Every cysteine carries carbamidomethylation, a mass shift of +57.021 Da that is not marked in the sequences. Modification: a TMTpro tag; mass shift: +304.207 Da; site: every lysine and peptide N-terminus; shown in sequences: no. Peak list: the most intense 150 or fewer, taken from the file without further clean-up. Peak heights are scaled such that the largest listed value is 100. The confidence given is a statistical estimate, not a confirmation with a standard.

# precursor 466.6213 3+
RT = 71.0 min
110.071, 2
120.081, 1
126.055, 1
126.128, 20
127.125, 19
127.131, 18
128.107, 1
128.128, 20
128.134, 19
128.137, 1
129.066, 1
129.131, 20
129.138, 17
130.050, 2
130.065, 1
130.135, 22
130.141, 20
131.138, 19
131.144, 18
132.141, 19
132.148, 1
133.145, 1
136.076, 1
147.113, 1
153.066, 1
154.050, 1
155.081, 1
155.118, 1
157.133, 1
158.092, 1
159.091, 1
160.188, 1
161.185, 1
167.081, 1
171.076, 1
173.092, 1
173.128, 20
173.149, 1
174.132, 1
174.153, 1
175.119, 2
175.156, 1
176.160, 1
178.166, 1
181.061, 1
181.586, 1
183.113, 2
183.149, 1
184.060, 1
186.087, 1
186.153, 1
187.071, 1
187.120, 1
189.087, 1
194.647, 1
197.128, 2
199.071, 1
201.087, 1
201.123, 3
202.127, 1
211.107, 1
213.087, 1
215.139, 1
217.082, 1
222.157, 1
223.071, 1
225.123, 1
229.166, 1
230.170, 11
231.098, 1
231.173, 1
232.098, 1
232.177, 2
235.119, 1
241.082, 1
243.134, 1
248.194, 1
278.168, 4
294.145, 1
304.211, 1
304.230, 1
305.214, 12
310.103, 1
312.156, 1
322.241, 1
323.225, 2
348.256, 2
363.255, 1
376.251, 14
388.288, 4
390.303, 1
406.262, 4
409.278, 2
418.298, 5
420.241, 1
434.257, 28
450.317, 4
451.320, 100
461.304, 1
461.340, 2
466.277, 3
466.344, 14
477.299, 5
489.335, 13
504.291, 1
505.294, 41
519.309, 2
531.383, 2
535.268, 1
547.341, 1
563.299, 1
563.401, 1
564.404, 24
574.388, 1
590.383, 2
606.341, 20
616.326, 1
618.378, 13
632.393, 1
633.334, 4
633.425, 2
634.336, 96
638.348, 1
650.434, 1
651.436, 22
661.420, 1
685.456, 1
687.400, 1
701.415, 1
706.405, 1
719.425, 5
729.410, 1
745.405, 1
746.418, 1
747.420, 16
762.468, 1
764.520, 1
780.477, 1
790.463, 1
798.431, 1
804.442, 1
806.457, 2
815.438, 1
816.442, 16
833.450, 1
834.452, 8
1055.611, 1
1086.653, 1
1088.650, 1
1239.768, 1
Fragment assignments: 451.320 [y1 +K]; 564.404 [y2 +L]; 651.436 [y3 +S]; 764.520 [y4 +I]; 434.257 [b1 +E]; 505.294 [b2 +A]; 634.336 [b3 +E]; 747.420 [b4 +I]; 834.452 [b5 +S]; 633.425 [y3-H2O]; 616.326 [b3-H2O]; 729.410 [b4-H2O]; 816.442 [b5-H2O]; 406.262 [a1]; 477.299 [a2]; 606.341 [a3]; 719.425 [a4]; 806.457 [a5]; 173.092 [internal AE-CO]; 173.128 [internal IS-CO]; 183.113 [internal IS-H2O]; 201.087 [internal AE]; 201.123 [internal IS]; 215.139 [internal EI-CO]; 225.123 [internal EI-H2O]; 243.134 [internal EI]; 305.214 [cleaved tag]; 126.128 [reporter]; 127.125 [reporter]; 127.131 [reporter]; 128.128 [reporter]; 128.134 [reporter]; 128.137 [reporter]; 129.131 [reporter]; 129.138 [reporter]; 130.135 [reporter]; 130.141 [reporter]; 131.138 [reporter]; 131.144 [reporter]; 132.141 [reporter]; 132.148 [reporter]; 133.145 [reporter]; 174.132 [internal IS-CO 13C]; 202.127 [internal IS 13C]
Best candidate: EAEISLK
Certainty: highly likely
Runners-up: nothing close
Mods: only the fixed ones | Chemical formula: C50[13C]14H110N10[15N]4O19 | Theoretical neutral mass: 1396.8423 Da | Precursor mass error: -0.1 ppm | Cleavages seen: 6 of 6 | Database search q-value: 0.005 | Species: Mus musculus | Precursor neutral mass: 1396.842 Da

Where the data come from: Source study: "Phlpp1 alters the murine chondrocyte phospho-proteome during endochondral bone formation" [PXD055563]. The analysed material came from Mus musculus. Sample conditions: material: chondrocytes; extract: total protein (unenriched); fraction: 01. Cleavage enzyme: trypsin. The instrument in this experiment was Orbitrap Fusion Lumos.